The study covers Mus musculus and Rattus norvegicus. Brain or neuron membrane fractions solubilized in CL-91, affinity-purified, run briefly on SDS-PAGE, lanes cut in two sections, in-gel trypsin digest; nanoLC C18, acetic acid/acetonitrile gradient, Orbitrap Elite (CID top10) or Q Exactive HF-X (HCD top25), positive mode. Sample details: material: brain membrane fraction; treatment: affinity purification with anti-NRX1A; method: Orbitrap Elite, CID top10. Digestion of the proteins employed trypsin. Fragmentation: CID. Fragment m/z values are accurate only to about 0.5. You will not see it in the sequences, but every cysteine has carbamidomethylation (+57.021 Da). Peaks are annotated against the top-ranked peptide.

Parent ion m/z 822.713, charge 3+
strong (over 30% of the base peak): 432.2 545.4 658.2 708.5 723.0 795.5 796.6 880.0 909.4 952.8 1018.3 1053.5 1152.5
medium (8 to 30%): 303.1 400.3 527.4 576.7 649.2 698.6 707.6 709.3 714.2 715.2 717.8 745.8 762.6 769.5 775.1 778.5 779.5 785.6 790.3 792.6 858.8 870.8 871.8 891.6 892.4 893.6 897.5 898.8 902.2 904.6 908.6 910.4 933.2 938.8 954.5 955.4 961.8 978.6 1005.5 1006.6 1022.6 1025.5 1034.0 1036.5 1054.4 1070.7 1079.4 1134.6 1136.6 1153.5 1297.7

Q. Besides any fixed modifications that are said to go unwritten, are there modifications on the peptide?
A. Yes. Modification(s): oxidation on M6.

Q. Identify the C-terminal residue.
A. R, that is, arginine.

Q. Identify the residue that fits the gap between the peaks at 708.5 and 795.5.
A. Observed difference: 87.0. Matching residue: serine (S). Residue mass: 87.0.

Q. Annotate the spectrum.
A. y2 at 303.1; y3 at 432.2; y4-18 or b9^2 at 527.4; y4 at 545.4; y10^2 or b11^2 at 658.2; y11^2 at 707.6; y5 at 708.5; y5 13C at 709.3; b12^2 at 723.0; b13^2 at 779.5; y13^2 at 785.6; y6 at 795.5; b15^2 at 880.0; y7-17 at 892.4; y7-17 13C at 893.6; b7 at 897.5; y7 at 909.4; y7 13C at 910.4; b16-18^2 at 952.8; b8 at 954.5; b16^2 at 961.8; y8-17 at 1005.5; y8-17 13C at 1006.6; b17^2 at 1018.3; y8 at 1022.6; a9 at 1025.5; b9 at 1053.5; b9 13C at 1054.4; y9-17 or b10-18 at 1134.6; b10 at 1152.5; b10 13C at 1153.5

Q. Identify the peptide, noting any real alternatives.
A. YQDTNM(ox)QGVVYELNSYIEQR [confident, 99%]